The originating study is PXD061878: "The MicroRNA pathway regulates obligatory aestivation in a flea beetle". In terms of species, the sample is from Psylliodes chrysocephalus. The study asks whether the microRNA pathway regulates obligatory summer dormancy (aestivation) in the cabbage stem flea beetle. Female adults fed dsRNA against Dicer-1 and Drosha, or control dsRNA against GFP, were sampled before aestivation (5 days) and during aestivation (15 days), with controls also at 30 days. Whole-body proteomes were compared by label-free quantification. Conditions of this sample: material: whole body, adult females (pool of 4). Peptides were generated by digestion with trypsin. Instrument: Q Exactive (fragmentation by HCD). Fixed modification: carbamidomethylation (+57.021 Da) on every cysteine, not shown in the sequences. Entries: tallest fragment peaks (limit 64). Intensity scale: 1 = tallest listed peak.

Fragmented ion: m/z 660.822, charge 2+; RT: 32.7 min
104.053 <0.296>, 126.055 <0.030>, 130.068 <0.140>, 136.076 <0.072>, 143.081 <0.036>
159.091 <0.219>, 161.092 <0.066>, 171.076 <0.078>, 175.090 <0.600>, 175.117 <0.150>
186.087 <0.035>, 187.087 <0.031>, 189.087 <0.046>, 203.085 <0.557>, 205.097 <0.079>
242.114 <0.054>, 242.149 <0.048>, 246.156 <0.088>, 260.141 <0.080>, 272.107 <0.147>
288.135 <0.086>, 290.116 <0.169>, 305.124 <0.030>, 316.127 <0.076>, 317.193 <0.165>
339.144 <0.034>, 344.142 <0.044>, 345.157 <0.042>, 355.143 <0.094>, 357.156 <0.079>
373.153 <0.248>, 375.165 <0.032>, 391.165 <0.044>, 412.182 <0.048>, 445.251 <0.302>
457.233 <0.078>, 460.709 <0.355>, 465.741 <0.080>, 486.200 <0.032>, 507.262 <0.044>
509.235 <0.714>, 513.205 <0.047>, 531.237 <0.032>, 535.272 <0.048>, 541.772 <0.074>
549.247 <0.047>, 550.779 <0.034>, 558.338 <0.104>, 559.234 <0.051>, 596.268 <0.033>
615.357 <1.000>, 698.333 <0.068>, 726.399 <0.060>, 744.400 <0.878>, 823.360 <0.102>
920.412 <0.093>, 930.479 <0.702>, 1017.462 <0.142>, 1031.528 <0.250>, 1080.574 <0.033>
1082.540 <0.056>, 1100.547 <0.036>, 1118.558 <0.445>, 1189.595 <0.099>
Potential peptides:
#1 MASTWEGIQAAR, probability 99%
Molecular formula: C56H89N17O18S; Calculated mass: 1319.6292 Da; Bond coverage: 11 of 11; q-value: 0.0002; Taxon: Psylliodes chrysocephalus; Measured neutral mass: 1319.629 Da; Stretches of unproven order: none
Assigned peaks:
* 104.053 = imm(M)
* 143.081 = int. AA
* 159.091 = imm(W)
* 161.092 = int. ST-CO
* 171.076 = int. ST-H2O
* 175.090 = a2
* 175.117 = y1
* 189.087 = int. ST
* 203.085 = b2
* 242.149 = int. IQ
* 246.156 = y2
* 260.141 = int. TW-CO
* 272.107 = b3-H2O
* 288.135 = int. TW
* 290.116 = b3
* 316.127 = int. WE
* 317.193 = y3
* 357.156 = int. STW-H2O
* 373.153 = b4-H2O
* 375.165 = int. STW
* 391.165 = b4
* 445.251 = y4
* 457.233 = y8-NH3^2
* 465.741 = y8^2
* 507.262 = y9-H2O^2
* 550.779 = y10-H2O^2
* 558.338 = y5
* 559.234 = b5-H2O
* 615.357 = y6
* 744.400 = y7
* 930.479 = y8
* 1031.528 = y9
* 1100.547 = y10-H2O
* 1118.558 = y10
* 1189.595 = y11